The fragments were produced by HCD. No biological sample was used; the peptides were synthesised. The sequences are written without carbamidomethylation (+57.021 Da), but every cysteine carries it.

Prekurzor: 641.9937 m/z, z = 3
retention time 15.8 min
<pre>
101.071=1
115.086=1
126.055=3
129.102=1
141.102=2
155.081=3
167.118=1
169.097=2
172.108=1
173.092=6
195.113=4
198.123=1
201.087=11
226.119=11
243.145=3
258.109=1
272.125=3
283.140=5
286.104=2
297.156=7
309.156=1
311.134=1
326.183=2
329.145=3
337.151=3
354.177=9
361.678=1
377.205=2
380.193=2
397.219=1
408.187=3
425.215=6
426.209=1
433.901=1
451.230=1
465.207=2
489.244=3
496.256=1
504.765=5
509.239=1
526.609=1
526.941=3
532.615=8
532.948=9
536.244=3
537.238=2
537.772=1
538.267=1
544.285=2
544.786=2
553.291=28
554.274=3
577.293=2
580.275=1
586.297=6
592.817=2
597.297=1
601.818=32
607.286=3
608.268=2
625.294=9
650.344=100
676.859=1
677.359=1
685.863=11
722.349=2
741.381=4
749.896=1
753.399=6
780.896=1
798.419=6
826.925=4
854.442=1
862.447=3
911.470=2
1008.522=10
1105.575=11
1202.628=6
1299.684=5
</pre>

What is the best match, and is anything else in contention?
- AEAGPQAPPPPGTPSRHEK | 99%

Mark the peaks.
753.399: y6, 377.205: y6(2+), 854.442: y7, 911.470: y8, 1008.522: y9, 504.765: y9(2+), 1105.575: y10, 553.291: y10(2+), 1202.628: y11, 601.818: y11(2+), 1299.684: y12, 650.344: y12(2+), 685.863: y13(2+), 749.896: y14(2+), 798.419: y15(2+), 826.925: y16(2+), 862.447: y17(2+), 201.087: b2, 272.125: b3, 329.145: b4, 625.294: b7, 722.349: b8, 129.102: y1-H2O, 496.256: y9-NH3(2+), 544.285: y10-H2O(2+), 592.817: y11-H2O(2+), 676.859: y13-H2O(2+), 741.381: y14-NH3(2+), 311.134: b4-H2O, 408.187: b5-H2O, 536.244: b6-H2O, 607.286: b7-H2O, 608.268: b7-NH3, 173.092: a2, 597.297: a7, 141.102: int AP-CO, 155.081: int GP, 167.118: int PP-CO, 169.097: int AP, 195.113: int PP, 198.123: int PQ-CO, 226.119: int PQ, 258.109: int EAG, 283.140: int GPQ, 297.156: int PQA, 354.177: int AGPQ, 101.071: imm Q, 544.786: y10-H2O(2+) isotope, 677.359: y13-H2O(2+) isotope